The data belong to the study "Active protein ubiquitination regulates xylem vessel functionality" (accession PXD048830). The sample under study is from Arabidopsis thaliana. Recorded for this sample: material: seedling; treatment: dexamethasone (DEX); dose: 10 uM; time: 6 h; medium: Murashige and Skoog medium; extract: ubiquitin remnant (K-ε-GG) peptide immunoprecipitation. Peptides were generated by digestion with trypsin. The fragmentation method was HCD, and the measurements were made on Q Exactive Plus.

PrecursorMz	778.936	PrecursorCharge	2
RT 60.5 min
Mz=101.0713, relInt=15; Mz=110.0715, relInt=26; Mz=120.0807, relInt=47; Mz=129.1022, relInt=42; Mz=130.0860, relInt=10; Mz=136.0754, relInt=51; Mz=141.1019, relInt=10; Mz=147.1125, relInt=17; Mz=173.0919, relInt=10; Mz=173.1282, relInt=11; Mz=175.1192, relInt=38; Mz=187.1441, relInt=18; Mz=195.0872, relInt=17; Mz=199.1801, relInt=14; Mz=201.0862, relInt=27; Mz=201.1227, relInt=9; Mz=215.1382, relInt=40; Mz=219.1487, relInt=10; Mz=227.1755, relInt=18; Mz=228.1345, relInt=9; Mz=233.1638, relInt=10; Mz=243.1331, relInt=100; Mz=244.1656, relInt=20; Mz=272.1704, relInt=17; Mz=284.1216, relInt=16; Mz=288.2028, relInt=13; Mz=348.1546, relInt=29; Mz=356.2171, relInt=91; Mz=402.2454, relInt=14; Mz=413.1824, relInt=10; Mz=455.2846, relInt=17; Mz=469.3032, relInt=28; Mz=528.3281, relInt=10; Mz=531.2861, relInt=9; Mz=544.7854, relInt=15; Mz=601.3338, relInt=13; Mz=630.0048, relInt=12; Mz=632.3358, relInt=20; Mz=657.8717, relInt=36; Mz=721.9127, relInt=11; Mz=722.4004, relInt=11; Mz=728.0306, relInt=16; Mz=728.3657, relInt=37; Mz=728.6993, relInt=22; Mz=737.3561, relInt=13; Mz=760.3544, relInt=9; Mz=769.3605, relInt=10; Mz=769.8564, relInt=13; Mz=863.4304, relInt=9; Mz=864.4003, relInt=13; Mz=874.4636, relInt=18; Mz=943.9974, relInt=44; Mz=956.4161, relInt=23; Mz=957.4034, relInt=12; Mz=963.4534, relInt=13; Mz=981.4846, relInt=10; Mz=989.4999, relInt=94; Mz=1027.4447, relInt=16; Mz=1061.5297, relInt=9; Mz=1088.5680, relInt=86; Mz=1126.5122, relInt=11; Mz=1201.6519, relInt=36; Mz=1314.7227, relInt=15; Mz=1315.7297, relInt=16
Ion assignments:
mz,ion
243.13,b2
989.50,y7
356.22,b3
1088.57,y8
215.14,a2
175.12,y1
1201.65,y9
657.87,y10++
469.30,b4
632.34,y5
227.18,internal-LL
874.46,y6
455.28,internal-ELLV
1315.73,y10 M+1
544.79,y8++
1314.72,y10
402.25,y3
199.18,internal-LL-CO
288.20,y2
601.33,y9++
722.40,y11++
228.13,internal-NL
531.29,y4
Top hit: IELLVDK[GG]TENLR
Estimated confidence: 0.99
Lower-ranked matches: none in contention
Modified residues: a diglycine remnant of ubiquitin on K7
Elemental formula: C67H117N19O23
Calculated mass: 1555.8570 Da
Stretches of unproven order: none